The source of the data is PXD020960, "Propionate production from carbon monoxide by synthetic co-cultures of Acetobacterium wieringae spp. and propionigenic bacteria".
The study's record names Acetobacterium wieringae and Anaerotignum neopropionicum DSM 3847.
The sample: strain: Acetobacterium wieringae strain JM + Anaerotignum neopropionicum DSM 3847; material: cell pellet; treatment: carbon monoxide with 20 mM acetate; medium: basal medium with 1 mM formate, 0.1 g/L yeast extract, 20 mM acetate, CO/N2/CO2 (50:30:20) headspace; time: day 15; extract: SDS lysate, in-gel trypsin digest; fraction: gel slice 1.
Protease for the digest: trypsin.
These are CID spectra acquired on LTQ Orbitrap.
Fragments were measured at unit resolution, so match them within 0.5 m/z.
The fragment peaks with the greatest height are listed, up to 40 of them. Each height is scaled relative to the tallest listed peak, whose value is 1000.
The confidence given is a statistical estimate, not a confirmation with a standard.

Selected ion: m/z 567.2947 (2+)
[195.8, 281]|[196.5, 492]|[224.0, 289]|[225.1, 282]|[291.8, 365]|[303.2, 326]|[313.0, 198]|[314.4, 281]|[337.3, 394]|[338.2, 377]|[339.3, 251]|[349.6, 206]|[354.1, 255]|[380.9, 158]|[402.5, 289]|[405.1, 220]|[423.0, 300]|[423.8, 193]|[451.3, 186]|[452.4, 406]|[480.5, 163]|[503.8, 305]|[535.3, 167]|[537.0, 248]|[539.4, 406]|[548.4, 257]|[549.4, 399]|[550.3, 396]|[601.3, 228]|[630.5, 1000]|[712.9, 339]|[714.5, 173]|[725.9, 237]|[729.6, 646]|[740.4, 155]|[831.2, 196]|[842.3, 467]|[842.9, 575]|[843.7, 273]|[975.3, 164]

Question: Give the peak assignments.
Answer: y3 (303.2), y4 (402.5), b3 (405.1), y6 (630.5), b6-18 (714.5), y7 (729.6), y8 (842.9)

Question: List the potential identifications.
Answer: MC[Carbamidomethyl]LVEVVGAR [0.99]

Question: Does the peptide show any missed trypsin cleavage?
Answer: The peptide contains none.

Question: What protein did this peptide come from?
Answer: Formate dehydrogenase subunit alpha (fdhF, A0A1F2PKE7, Acetobacterium wieringae), residues 47 to 56.

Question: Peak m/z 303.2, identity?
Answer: m/z 303.2 represents y3, namely the last 3 residues (GAR), charge 1+.